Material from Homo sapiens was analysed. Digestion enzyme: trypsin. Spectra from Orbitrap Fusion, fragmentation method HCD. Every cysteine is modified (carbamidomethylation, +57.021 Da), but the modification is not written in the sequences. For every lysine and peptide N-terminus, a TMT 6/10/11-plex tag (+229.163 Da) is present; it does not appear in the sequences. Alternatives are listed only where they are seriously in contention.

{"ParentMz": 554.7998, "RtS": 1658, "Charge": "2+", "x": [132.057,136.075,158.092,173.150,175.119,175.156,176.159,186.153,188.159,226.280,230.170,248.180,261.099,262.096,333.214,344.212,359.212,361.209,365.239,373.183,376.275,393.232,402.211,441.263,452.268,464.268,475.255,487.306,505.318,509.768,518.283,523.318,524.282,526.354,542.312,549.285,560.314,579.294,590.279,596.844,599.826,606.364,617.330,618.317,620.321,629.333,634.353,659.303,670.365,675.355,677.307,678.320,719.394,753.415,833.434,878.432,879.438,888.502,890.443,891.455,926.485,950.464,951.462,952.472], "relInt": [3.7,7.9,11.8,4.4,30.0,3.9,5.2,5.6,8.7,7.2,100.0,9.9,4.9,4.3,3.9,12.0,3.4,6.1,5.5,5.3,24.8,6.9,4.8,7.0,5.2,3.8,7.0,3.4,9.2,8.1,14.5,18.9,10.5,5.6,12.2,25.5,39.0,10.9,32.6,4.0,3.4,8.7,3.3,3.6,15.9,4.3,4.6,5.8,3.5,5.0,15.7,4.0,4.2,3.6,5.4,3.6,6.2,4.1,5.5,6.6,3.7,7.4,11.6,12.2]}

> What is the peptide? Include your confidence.
  FGN[Deamidated]AVNTR (confidence 99%)

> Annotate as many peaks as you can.
175.119: y1
560.314: y5
549.285: b3
620.321: b4
719.394: b5
833.434: b6
158.092: y1-NH3
373.183: y3-NH3
230.170: whole tag